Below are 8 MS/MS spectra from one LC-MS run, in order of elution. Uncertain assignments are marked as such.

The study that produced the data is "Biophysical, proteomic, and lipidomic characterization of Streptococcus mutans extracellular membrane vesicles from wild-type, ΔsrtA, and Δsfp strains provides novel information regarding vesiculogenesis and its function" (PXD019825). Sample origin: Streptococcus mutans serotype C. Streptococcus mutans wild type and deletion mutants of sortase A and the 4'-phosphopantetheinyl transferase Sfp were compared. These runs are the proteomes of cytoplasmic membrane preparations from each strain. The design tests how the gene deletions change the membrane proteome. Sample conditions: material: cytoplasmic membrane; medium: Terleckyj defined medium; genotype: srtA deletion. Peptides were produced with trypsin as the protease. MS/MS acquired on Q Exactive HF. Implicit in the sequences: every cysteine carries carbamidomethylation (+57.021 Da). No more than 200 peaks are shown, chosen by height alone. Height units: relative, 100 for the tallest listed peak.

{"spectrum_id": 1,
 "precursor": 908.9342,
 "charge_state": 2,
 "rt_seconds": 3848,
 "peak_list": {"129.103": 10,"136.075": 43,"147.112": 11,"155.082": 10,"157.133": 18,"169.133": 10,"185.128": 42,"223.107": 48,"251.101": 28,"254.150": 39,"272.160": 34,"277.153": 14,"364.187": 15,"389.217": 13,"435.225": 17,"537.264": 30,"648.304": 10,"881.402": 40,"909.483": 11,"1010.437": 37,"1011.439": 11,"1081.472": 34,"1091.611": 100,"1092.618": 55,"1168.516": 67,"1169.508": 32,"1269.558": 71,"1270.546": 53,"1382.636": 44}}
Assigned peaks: 147.112 y1, 537.264 y4, 881.402 y7, 1010.437 y8, 1081.472 y9, 1168.516 y10, 1269.558 y11, 1382.636 y12, 185.128 b2, 272.160 b3, 435.225 b4, 129.103 y1-H2O, 277.153 y2-NH3, 648.304 y5-H2O, 254.150 b3-H2O, 157.133 a2, 223.107 internal SY-CO, 251.101 internal SY, 364.187 internal SYL, 136.075 immonium Y, 1011.439 y8 M+1
Call: LASYLTSAESQEN[Deamidated]QFK
Chance of being right: 0.65
Lower-ranked matches: LASYLTSAESQENQ[Deamidated]FK (0.30)

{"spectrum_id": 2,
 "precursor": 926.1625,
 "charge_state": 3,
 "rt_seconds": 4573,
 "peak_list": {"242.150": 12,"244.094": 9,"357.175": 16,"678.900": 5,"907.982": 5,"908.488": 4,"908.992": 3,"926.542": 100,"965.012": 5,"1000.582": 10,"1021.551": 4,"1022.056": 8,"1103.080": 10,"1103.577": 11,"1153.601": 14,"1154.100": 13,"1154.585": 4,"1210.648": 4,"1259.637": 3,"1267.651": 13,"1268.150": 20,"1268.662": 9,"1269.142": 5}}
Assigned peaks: 1000.582 y8, 678.900 y11^2, 907.982 y15^2, 1021.551 y17^2, 1103.080 y18^2, 1153.601 y19^2, 1267.651 y21^2, 242.150 b2, 357.175 b3, 244.094 internal QD, 908.488 y15^2 M+1, 908.992 y15^2 M+2, 1022.056 y17^2 M+1, 1103.577 y18^2 M+1, 1154.100 y19^2 M+1, 1268.150 y21^2 M+1, 1268.662 y21^2 M+2
Call: IQDLTYNLSQQDKIDNELTVIRR via the M+1 peak
Chance of being right: 0.90
Lower-ranked matches: none in contention
Elemental formula: C119H199N35O41
Explained intensity: 58%
Residues the ladder does not order: I1-Q2, N7-L8, S9-D12, K13-D15, N16-R23

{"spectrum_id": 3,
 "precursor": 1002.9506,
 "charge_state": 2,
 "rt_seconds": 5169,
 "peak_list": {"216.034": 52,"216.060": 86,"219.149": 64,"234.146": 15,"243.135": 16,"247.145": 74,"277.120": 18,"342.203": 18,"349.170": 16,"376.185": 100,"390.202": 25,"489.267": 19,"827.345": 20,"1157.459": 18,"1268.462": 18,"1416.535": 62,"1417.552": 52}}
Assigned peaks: 234.146 y2, 349.170 y3, 827.345 y7, 1157.459 y10, 1416.535 y12, 247.145 b2, 376.185 b3, 489.267 b4, 219.149 a2, 243.135 internal EL, 277.120 internal FE, 342.203 internal ELV, 390.202 internal FEL
Call: VFELVMQDQSTDDFDSK via the M+1 peak
Chance of being right: 0.99
Lower-ranked matches: none in contention
Elemental formula: C86H130N20O33S
Explained intensity: 69%
Residues the ladder does not order: V1-F2, M6-Q7, D8-S10, T11-F14, S16-K17

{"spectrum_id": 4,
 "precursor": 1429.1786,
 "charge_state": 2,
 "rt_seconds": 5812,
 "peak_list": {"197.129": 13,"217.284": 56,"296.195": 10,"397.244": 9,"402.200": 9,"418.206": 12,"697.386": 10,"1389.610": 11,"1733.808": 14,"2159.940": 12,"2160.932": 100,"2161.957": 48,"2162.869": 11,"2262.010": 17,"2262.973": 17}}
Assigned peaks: 418.206 y4, 1389.610 y12, 2159.940 y19, 697.386 b7, 2160.932 y19 M+1
Call: DGKPVVTPSQDMVLGNYYLTMEGADR via the M+1 peak
Chance of being right: 0.35
Lower-ranked matches: DGKPVVTPSQDMVLGN[Deamidated]YYLTMEGADR (0.10); DGKPVVTPSQ[Deamidated]DMVLGNYYLTMEGADR (0.10)

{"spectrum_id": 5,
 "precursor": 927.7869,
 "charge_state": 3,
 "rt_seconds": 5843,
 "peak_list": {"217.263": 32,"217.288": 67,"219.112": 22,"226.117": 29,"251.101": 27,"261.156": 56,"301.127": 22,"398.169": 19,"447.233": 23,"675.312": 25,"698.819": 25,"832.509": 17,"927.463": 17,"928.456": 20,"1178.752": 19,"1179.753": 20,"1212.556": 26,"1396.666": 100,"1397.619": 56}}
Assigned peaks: 261.156 y2, 447.233 y3, 675.312 y5, 1212.556 y9
Call: ALKN[Deamidated]GEIDINSFQHYNFLNNWNK via the M+1 peak
Chance of being right: 0.35
Lower-ranked matches: ALKNGEIDIN[Deamidated]SFQHYNFLNNWNK via the M+1 peak (0.05); ALKNGEIDINSFQHYN[Deamidated]FLNNWNK via the M+1 peak (0.05)

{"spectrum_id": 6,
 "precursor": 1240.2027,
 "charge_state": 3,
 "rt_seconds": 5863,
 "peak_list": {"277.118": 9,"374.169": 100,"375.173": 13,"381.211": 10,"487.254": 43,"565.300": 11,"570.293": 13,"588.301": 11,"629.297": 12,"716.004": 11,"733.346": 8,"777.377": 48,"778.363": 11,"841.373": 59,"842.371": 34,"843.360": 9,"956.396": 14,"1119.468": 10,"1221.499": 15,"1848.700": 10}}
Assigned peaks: 381.211 y3, 629.297 y5, 841.373 y7, 956.396 y8, 1221.499 y10, 777.377 y7-CH4SO, 374.169 internal PFE, 487.254 internal PFEL, 588.301 internal PFELT, 375.173 internal PFE M+1, 842.371 y7 M+1
Call: AMPFELTYADDNNQFLYYNNAHQDPDTM[Oxidation]YAK via the M+2 peak
Chance of being right: 0.35
Lower-ranked matches: AMPFELTYADDNN[Deamidated]QFLYYNNAHQDPDTM[Oxidation]YAK via the M+1 peak (0.05); AMPFELTYADDN[Deamidated]NQFLYYNNAHQDPDTM[Oxidation]YAK via the M+1 peak (0.05); AMPFELTYADDNNQFLYYN[Deamidated]NAHQDPDTM[Oxidation]YAK via the M+1 peak (0.05)

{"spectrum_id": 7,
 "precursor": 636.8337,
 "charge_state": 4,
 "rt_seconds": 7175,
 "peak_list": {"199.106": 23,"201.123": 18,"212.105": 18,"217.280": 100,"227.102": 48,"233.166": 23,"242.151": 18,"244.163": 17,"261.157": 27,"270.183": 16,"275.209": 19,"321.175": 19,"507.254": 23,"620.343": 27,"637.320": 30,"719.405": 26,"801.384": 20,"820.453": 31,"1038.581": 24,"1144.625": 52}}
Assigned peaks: 321.175 y3, 507.254 y4, 620.343 y5, 719.405 y6, 820.453 y7, 1144.625 y10, 261.157 b2, 233.166 a2, 199.106 internal PE-CO, 201.123 internal TV, 227.102 internal PE
Call: FLNTLDNIGNAPEPNLTVLWSSK via the M+1 peak
Chance of being right: 0.75
Lower-ranked matches: none in contention

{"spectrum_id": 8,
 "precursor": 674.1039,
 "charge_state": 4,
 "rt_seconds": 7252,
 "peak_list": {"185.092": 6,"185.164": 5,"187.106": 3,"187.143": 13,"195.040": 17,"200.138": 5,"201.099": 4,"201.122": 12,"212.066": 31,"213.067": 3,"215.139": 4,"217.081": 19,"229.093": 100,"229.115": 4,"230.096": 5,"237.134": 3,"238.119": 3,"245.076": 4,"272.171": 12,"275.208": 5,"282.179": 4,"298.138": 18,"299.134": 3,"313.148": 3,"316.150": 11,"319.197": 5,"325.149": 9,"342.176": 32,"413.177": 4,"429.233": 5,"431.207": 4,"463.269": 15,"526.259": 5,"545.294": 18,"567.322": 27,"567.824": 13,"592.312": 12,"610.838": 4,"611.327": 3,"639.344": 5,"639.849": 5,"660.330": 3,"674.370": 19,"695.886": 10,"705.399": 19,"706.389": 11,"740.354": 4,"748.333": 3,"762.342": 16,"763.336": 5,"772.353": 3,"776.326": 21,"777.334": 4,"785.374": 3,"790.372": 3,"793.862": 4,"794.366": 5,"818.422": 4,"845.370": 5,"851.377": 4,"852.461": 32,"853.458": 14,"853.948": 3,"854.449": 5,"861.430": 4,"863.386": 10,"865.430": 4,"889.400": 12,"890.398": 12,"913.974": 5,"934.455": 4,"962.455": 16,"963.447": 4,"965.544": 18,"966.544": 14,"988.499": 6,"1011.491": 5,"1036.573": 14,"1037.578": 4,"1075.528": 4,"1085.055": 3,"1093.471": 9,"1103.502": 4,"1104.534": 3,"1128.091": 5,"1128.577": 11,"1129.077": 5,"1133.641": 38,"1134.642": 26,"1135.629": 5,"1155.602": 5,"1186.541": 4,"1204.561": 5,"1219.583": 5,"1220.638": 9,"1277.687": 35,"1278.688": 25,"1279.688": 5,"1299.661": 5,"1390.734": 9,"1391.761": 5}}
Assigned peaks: none
Call: none found